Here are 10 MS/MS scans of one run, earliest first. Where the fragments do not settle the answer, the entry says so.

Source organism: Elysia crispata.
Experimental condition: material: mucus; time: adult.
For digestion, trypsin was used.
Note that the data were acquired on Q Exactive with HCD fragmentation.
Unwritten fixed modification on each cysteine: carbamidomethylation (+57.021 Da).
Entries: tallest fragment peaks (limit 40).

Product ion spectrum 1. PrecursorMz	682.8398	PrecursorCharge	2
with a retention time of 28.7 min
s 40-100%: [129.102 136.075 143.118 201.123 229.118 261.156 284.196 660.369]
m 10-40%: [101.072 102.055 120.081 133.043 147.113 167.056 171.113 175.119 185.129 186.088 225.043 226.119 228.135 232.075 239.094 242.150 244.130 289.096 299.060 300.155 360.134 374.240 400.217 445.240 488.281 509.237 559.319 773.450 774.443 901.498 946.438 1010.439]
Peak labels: imm E 102.055; y1-18 129.102; a2 143.118; y1 147.113; b2 171.113; b3 284.196; y5-64 445.240; y5 509.237; y10 1010.439
Potential peptides:
  GILAADESVGTM(+15.99)GK - 90%
Explained intensity: 26%
Taxon: Elysia crispata
Order not shown by the fragments: G1-I2, A5-V9, G10-G13

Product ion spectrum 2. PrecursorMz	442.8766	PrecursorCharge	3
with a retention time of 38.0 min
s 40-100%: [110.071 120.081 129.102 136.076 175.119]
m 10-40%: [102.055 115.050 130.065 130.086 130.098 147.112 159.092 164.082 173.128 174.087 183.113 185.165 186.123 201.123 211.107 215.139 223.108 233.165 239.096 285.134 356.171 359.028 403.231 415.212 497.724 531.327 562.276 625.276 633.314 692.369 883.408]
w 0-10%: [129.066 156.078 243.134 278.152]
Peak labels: imm E 102.055; imm H 110.071; imm F 120.081; y1-18 129.102; y1-17 130.086; imm Y 136.076; y1 147.112; int. SL-28 173.128; a2 174.087; int. SL-18 183.113; int. SL 201.123; int. LE-28 215.139; int. LE 243.134; y2 278.152; int. FH 285.134; int. AFH 356.171; y3 415.212; y8-18(2+) 497.724; y4 562.276; y5 633.314; y7 883.408
Potential peptides:
  NSLESYAFHMK - 99%
Explained intensity: 61%
Taxon: Elysia crispata
Order not shown by the fragments: N1-E4, S5-Y6

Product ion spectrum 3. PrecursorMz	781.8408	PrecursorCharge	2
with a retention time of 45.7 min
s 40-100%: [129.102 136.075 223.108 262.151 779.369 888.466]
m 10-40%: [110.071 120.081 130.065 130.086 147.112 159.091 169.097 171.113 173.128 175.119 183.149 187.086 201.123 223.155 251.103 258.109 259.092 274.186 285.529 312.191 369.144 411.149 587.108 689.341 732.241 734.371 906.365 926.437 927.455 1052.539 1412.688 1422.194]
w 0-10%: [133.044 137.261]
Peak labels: imm F 120.081; imm Y 136.075; y1 175.119; a2 223.108; b2 251.103; y2 262.151; y7 779.369; y8 926.437
Potential peptides:
  SYEEQFPAFSDSR - 90%
Explained intensity: 39%
Taxon: Elysia crispata
Order not shown by the fragments: S1-Y2, E3-Q5, P7-D11

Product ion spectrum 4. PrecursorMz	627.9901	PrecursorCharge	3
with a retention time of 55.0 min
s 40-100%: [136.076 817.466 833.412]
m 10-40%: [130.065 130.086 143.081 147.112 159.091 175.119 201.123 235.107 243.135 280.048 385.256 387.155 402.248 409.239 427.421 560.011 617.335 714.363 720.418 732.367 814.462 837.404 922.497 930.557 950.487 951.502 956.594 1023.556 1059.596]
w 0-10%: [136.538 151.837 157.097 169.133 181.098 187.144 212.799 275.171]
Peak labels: b2 143.081; y1 175.119; y3 385.256; y7(2+) 409.239; y6 720.418; y7 817.466; y8 930.557; y9 1059.596
Potential peptides:
  AASDFSMIELPPTHPIR - 90%
Explained intensity: 29%
Taxon: Elysia crispata
Order not shown by the fragments: S3-I8, P12-H14, P15-I16
Another precursor seems to contribute: WYRPYALVTDNTINR (3+, m/z 627.99): y3 402.248; y5 617.335; y6 732.367; y7 833.412; b6 837.404; b7 950.487

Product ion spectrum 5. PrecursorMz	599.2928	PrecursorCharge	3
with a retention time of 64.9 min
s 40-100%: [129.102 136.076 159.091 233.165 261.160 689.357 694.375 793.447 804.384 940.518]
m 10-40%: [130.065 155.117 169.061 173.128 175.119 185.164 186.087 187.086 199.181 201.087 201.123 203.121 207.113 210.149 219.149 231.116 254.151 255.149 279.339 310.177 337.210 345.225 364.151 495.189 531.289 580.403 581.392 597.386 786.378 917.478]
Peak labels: imm Y 136.076; imm W 159.091; y1 175.119; a2 203.121; b2 231.116; y3 345.225; int. AEY 364.151; int. MAEY 495.189; y5 531.289; y7 689.357; y8-18 786.378; y8 804.384
Potential peptides:
  VMAEYVWIDGTGEGLR - 90%
Explained intensity: 41%
Taxon: Elysia crispata
Order not shown by the fragments: V1-M2, A3-I8, G10-T11, G12-E13, G14-L15

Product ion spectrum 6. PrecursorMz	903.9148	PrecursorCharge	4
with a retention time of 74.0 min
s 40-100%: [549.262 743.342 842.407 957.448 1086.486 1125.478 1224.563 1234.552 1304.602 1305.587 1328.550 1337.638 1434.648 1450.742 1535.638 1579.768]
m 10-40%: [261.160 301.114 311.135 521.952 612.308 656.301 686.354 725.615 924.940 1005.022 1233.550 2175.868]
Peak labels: b2 261.160; int. AGGD 301.114; y5 549.262; b5 656.301; y7 743.342; y8 842.407; y9 957.448; y10 1086.486; b10 1125.478; b11 1224.563; y11 1233.550; y12 1304.602; b12 1337.638; b13 1450.742; b14 1579.768
Potential peptides:
  FLEEHPGGEEVLLEQAGGDATEAFEDVGHSTDAR - 90%
Explained intensity: 64%
Taxon: Elysia crispata
Order not shown by the fragments: F1-L2, E3-H5, P6-E10, Q15-E22, G28-H29, S30-R34

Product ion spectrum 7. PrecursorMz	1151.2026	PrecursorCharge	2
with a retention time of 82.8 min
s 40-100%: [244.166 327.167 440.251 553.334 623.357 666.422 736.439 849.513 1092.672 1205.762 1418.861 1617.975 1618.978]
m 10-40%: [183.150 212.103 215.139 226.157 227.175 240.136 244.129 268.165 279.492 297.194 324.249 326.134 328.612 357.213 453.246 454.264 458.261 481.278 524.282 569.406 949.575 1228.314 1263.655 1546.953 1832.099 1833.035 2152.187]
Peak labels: y2-18 226.157; b2 227.175; int. SGV 244.129; y2 244.166; int. LSGV 357.213; int. PNIQ 453.246; int. PNIQA 524.282; b6-18 553.334; y5 569.406; b7-18 666.422; y10 1092.672; y11 1205.762; y14 1418.861; y15 1546.953; y16 1617.975; y16 M+1 1618.978; b19 1832.099
Potential peptides:
  LLSGVTIAQGGVLPNIQAVLLPK - 90%
Explained intensity: 53%
Order not shown by the fragments: S3-I7, G10-V12, P14-A18, P22-K23

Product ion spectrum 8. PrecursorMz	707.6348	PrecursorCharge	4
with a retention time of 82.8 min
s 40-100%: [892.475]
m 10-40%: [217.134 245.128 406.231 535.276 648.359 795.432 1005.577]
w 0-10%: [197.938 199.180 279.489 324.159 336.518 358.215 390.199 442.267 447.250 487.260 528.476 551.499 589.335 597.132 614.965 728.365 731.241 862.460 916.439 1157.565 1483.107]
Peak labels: int. PF-28 217.134; int. PF 245.128; int. IPF 358.215; y4 406.231; b4 442.267; y5 535.276; b5 589.335; y6 648.359; y7 795.432; b8 862.460; y8 892.475; y9 1005.577
Potential peptides:
  KVVDFTTAKEYADQLLIPFLETSAK - 90%
Explained intensity: 69%
Taxon: Elysia crispata
Order not shown by the fragments: K1-D4, T6-A8, K9-L16, T22-K25

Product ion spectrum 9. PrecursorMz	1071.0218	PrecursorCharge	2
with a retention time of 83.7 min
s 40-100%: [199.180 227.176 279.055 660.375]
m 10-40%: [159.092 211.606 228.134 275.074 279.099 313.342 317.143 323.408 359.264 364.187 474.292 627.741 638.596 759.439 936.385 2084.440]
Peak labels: imm W 159.092; a2 199.180; b2 227.176; int. LGG 228.134; int. YD 279.099; y3 359.264; y4 474.292; y5 660.375; y6 759.439
Potential peptides:
  LLLGGYDDFNCNVWDVLK - 90%
Explained intensity: 58%
Taxon: Elysia crispata
Order not shown by the fragments: L3-N12, V16-K18

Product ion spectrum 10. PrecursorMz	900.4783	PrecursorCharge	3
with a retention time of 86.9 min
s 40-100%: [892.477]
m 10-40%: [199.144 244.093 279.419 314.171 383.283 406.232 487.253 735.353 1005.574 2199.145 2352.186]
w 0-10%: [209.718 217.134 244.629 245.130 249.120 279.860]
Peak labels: b2 199.144; int. PF-28 217.134; int. DQ 244.093; int. PF 245.130; b3 314.171; y4 406.232; b9-18(2+) 487.253; y8 892.477
Potential peptides:
  VVDFTTAKEYADQLLIPFLETSAK - 60%